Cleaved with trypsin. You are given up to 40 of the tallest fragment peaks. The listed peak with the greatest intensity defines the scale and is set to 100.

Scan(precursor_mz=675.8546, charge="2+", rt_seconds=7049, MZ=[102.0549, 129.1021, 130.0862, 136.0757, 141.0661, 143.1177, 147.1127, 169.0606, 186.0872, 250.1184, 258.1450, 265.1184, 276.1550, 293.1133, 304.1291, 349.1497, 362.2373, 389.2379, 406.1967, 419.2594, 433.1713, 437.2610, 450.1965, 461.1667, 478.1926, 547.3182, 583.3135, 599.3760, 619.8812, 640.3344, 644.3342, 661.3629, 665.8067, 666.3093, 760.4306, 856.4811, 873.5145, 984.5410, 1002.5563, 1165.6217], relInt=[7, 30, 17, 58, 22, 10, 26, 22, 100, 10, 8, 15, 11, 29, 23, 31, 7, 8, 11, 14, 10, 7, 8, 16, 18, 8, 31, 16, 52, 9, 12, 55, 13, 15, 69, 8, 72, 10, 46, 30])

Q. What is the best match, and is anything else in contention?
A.
1. ANYELVNQGSKK, probability 99%

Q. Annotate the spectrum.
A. [(186.0872, "b2"), (873.5145, "y8"), (760.4306, "y7"), (136.0757, "Y immonium"), (661.3629, "y6"), (1002.5563, "y9"), (349.1497, "b3"), (583.3135, "y10(2+)"), (129.1021, "y1-H2O"), (1165.6217, "y10"), (293.1133, "internal YE"), (147.1127, "y1"), (169.0606, "b2-NH3"), (478.1926, "b4"), (130.0862, "y1-NH3"), (461.1667, "b4-NH3"), (265.1184, "internal YE-CO"), (419.2594, "y4"), (644.3342, "y6-NH3"), (406.1967, "internal YEL"), (984.5410, "y9-H2O"), (640.3344, "y11(2+)"), (547.3182, "y5"), (450.1965, "a4"), (856.4811, "y8-NH3"), (102.0549, "E immonium"), (362.2373, "y3"), (437.2610, "y8(2+)")]